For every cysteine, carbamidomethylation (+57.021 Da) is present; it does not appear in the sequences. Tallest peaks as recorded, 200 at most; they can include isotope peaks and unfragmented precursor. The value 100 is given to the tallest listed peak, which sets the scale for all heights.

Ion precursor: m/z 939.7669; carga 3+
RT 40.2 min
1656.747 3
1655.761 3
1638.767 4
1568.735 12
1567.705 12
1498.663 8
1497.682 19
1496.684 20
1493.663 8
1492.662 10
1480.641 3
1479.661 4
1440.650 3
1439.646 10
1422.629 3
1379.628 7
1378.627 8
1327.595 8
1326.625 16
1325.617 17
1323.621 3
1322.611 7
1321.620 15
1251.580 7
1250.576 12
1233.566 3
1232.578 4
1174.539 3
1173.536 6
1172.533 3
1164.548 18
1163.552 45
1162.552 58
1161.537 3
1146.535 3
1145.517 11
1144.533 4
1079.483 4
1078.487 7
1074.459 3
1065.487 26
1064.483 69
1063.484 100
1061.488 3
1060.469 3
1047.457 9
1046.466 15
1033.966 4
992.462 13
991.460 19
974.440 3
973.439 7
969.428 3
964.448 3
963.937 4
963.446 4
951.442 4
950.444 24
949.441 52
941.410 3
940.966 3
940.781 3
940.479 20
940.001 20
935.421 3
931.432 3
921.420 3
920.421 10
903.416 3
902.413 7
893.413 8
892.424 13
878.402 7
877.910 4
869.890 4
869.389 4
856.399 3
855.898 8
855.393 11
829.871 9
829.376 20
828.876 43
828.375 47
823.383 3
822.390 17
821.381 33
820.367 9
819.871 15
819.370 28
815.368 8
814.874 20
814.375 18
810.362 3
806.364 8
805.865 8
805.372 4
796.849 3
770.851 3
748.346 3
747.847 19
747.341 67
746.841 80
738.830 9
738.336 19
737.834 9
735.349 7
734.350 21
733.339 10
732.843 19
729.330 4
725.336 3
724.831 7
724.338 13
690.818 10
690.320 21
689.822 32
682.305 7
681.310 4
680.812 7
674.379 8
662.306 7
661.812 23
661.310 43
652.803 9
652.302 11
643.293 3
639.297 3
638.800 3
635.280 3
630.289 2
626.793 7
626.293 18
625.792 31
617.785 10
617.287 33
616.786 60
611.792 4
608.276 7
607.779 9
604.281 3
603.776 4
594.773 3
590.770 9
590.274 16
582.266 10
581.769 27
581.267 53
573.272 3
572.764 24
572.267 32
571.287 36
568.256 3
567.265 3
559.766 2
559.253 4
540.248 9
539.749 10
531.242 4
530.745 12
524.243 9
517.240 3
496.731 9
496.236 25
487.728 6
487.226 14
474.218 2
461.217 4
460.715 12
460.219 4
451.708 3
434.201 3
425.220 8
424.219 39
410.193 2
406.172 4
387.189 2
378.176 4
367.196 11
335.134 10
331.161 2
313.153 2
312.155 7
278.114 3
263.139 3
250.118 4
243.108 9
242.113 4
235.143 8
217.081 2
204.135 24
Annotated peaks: 204.14 = y2 | 367.20 = y3 | 424.22 = y4 | 571.29 = y5 | 734.35 = y6 | 821.38 = y7 | 892.42 = y8 | 949.44 = y9 | 1063.48 = y10 | 1162.55 = y11 | 1325.62 = y12 | 1439.65 = y13 | 1496.68 = y14 | 1567.71 = y15 | 1638.77 = y16 | 217.08 = b2 | 387.19 = b4 | 524.24 = b5 | 581.27 = b6 | 819.37 = b8 | 410.19 = b8^2+ | 920.42 = b9 | 460.72 = b9^2+ | 991.46 = b10 | 496.24 = b10^2+ | 1078.49 = b11 | 539.75 = b11^2+ | 590.27 = b12^2+ | 1250.58 = b13 | 625.79 = b13^2+ | 1321.62 = b14 | 661.31 = b14^2+ | 1378.63 = b15 | 689.82 = b15^2+ | 1492.66 = b16 | 746.84 = b16^2+ | 1655.76 = b17 | 828.38 = b17^2+ | 877.91 = b18^2+ | 963.45 = b20^2+ | 931.43 = y9-H2O | 1046.47 = y10-NH3 | 1144.53 = y11-H2O | 1145.52 = y11-NH3 | 1422.63 = y13-NH3 | 1479.66 = y14-NH3 | 312.16 = b3-H2O | 902.41 = b9-H2O | 451.71 = b9-H2O^2+ | 973.44 = b10-H2O | 487.23 = b10-H2O^2+ | 1060.47 = b11-H2O | 530.75 = b11-H2O^2+ | 1161.54 = b12-H2O | 1232.58 = b13-H2O | 616.79 = b13-H2O^2+ | 652.30 = b14-H2O^2+ | 680.81 = b15-H2O^2+ | 737.83 = b16-H2O^2+ | 738.34 = b16-NH3^2+ | 869.39 = b18-NH3^2+ | 1033.97 = b22-NH3^2+ | 1327.60 = b27-NH3^2+ | 235.14 = internal YV-CO | 243.11 = internal AGN | 250.12 = internal NY-CO | 263.14 = internal YV | 278.11 = internal NY | 331.16 = internal ASTA | 335.13 = internal GNY | 406.17 = internal AGNY | 434.20 = internal GNYV | 425.22 = y4 isotope | 461.22 = b9^2+ isotope | 487.73 = b10-H2O^2+ isotope | 531.24 = b11-H2O^2+ isotope | 540.25 = b11^2+ isotope | 582.27 = b6 isotope | 590.77 = b12^2+ isotope | 617.29 = b13-H2O^2+ isotope | 617.79 = b13-H2O^2+ 2nd isotope | 626.29 = b13^2+ isotope | 626.79 = b13^2+ 2nd isotope | 652.80 = b14-H2O^2+ isotope | 661.81 = b14^2+ isotope | 681.31 = b15-H2O^2+ isotope | 690.32 = b15^2+ isotope | 690.82 = b15^2+ 2nd isotope | 735.35 = y6 isotope | 747.34 = b16^2+ isotope | 747.85 = b16^2+ 2nd isotope | 748.35 = b16^2+ 3rd isotope | 820.37 = b8 isotope | 822.39 = y7 isotope | 828.88 = b17^2+ isotope | 829.38 = b17^2+ 2nd isotope | 829.87 = b17^2+ 3rd isotope | 869.89 = b18-NH3^2+ isotope | 903.42 = b9-H2O isotope | 921.42 = b9 isotope | 950.44 = y9 isotope | 951.44 = y9 2nd isotope | 974.44 = b10-H2O isotope | 992.46 = b10 isotope | 1064.48 = y10 isotope | 1065.49 = y10 2nd isotope | 1079.48 = b11 isotope | 1163.55 = y11 isotope | 1164.55 = y11 2nd isotope | 1251.58 = b13 isotope | 1326.63 = y12 isotope | 1379.63 = b15 isotope | 1440.65 = y13 isotope | 1493.66 = b16 isotope | 1497.68 = y14 isotope
Ranking:
1. DTLGHGTHTASTAAGNYVNGASYFGYGK (99%)
Elemental formula: C123H177N35O42; Precursor mass error: -0.1 ppm; Residues whose order the peaks leave open: D1-T2, L3-G4, T7-H8, G27-K28

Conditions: Digestion protease: trypsin. Spectra from Q Exactive HF.